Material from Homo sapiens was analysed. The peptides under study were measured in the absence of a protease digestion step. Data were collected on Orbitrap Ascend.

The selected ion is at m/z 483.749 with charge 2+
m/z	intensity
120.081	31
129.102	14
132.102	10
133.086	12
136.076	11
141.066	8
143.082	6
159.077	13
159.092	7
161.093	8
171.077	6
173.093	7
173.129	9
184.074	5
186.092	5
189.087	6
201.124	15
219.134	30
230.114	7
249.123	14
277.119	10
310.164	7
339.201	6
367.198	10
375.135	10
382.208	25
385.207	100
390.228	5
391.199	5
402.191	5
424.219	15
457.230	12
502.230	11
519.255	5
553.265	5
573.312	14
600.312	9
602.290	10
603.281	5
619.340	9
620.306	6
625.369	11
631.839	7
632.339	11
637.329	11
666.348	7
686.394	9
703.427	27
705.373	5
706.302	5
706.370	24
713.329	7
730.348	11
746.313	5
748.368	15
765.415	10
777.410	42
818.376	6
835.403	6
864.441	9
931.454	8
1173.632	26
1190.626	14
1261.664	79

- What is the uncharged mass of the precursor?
  Using (m/z − 1.00728) × 2, the mass is 965.483 Da.

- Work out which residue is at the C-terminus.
  Leucine or isoleucine (L/I)

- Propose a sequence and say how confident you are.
  KDFQTQSL
Certainty: confident

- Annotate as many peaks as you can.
  imm F 120.081
y1 132.102
y2-H2O 201.124
y2 219.134
b3 391.199
b4-NH3 502.230
b4 519.255
b5-H2O 602.290
b5-NH3 603.281
b5 620.306
b6-H2O 730.348
b6 748.368
b7-NH3 818.376
b7 835.403

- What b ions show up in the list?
  b3, b4, b5, b6 and b7.

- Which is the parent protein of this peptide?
  E3 ubiquitin-protein ligase HERC2 (HERC2, O95714), residues 1236 to 1243.

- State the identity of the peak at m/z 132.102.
  The annotation at m/z 132.102 is y1, which stands for the last residue (L), charge 1+.

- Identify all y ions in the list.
  y1 and y2.